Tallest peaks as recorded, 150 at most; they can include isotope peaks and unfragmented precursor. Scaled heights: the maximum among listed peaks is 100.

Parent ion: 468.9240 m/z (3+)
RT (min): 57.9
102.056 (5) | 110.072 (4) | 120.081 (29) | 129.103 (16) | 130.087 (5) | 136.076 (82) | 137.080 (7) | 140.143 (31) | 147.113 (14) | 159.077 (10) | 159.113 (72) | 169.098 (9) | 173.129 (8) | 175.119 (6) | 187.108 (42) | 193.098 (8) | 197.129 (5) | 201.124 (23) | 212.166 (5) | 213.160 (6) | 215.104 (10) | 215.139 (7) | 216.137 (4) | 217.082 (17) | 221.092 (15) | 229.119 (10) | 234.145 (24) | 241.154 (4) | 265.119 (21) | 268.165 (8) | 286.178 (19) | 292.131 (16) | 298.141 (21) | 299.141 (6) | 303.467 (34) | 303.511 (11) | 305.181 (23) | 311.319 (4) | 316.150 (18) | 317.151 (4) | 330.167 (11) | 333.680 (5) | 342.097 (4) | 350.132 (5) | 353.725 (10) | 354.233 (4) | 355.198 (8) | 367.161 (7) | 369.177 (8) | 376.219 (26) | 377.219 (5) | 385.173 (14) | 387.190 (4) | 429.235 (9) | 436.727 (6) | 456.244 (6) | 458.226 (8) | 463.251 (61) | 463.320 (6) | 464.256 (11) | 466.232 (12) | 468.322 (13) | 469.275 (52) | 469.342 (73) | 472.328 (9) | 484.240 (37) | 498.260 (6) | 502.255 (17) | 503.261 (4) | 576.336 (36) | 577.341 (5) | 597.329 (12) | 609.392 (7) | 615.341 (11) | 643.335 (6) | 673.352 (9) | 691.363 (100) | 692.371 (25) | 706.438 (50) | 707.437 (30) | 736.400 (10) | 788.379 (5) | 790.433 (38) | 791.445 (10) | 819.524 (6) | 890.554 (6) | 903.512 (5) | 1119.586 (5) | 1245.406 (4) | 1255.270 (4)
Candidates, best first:
  SVVSEIVDLSAASK - secure
Elemental formula: C60H105N15O23
Theoretical neutral mass: 1403.7508 Da
Mass error: -0.4 ppm
Intensity explained: 54%
Cleavages seen: 11 of 13
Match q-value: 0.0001
Source protein: Eukaryotic translation initiation factor 4G1, isoform B (eIF4G1, A8DZ29)
Taxon: Drosophila melanogaster
Measured neutral mass: 1403.750 Da
Stretches of unproven order: S1-V2, S4-E5
Peak labels: 147.11 = y(1) | 234.15 = y(2) | 305.18 = y(3) | 376.22 = y(4) | 463.25 = y(5) | 576.34 = y(6) | 691.36 = y(7) | 790.43 = y(8) | 903.51 = y(9) | 1119.59 = y(11) | 187.11 = b(2) | 286.18 = b(3) | 502.26 = b(5) | 615.34 = b(6) | 129.10 = y(1)-H2O | 130.09 = y(1)-NH3 | 216.14 = y(2)-H2O | 673.35 = y(7)-H2O | 169.10 = b(2)-H2O | 268.17 = b(3)-H2O | 355.20 = b(4)-H2O | 484.24 = b(5)-H2O | 597.33 = b(6)-H2O | 159.11 = a(2) | 159.08 = internal-SA | 173.13 = internal-LS-CO | 201.12 = internal-LS | 213.16 = internal-IV | 215.10 = internal-VD | 217.08 = internal-SE | 229.12 = internal-DL | 298.14 = internal-VSE-H2O | 316.15 = internal-VSE | 330.17 = internal-SEI | 387.19 = internal-DLSA | 429.24 = internal-VSEI | 102.06 = imm E | 317.15 = internal-VSE 13C | 377.22 = y(4) 13C | 464.26 = y(5) 13C | 503.26 = b(5) 13C | 577.34 = y(6) 13C | 692.37 = y(7) 13C

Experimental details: The biological material was derived from Drosophila melanogaster. The sample: material: cultured cells; medium: Schneider's Drosophila medium; time: 48 h. The peptides result from digestion with trypsin. Tandem mass spectra were obtained on Q Exactive HF by means of HCD fragmentation.